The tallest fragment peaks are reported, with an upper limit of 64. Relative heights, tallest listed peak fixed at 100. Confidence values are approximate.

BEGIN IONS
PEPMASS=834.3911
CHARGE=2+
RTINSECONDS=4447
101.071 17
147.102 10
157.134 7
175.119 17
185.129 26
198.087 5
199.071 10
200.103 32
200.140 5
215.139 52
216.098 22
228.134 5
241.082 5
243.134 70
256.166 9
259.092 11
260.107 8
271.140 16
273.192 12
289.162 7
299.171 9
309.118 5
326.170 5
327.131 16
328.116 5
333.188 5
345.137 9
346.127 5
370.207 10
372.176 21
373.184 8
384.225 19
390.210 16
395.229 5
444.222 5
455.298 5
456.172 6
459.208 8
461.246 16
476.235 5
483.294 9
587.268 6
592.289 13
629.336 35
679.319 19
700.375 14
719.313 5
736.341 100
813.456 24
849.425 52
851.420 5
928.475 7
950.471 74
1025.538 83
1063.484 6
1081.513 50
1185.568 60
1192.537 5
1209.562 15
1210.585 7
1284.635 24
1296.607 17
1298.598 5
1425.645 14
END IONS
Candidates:
1. LEESQMTLGSMATNR	0.99
Modified residues: none
Chemical formula: C66H114N20O26S2
Calculated monoisotopic mass: 1666.7655 Da
Precursor mass error: +1.3 ppm
From protein: Dynein gamma chain, flagellar outer arm (ODA2, Q39575)
Location: 1425-1439
Protein's organism: Chlamydomonas reinhardtii
Measured neutral mass: 1666.768 Da
Identified fragments: y1+ = 175.12, y2+ = 289.16, y3+ = 390.21, y4+ = 461.25, y5+ = 592.29, y6+ = 679.32, y7+ = 736.34, y8+ = 849.43, y9+ = 950.47, y10+ = 1081.51, y11+ = 1209.56, y12+ = 1296.61, y13+ = 1425.65, b2+ = 243.13, b3+ = 372.18, b4+ = 459.21, b5+ = 587.27, y3-NH3+ = 373.18, y4-NH3+ = 444.22, y7-NH3+ = 719.31, y11-NH3+ = 1192.54, a2+ = 215.14, internal-SQ-H2O = 198.09, internal-SQ = 216.10, internal-EE-H2O = 241.08, internal-EE = 259.09, internal-QM = 260.11, internal-EES-H2O = 328.12, internal-EES = 346.13, immonium Q = 101.07

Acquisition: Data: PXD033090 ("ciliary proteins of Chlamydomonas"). Origin (species): Chlamydomonas reinhardtii. Enzyme used for proteolysis: trypsin. Acquired on Q Exactive HF with HCD.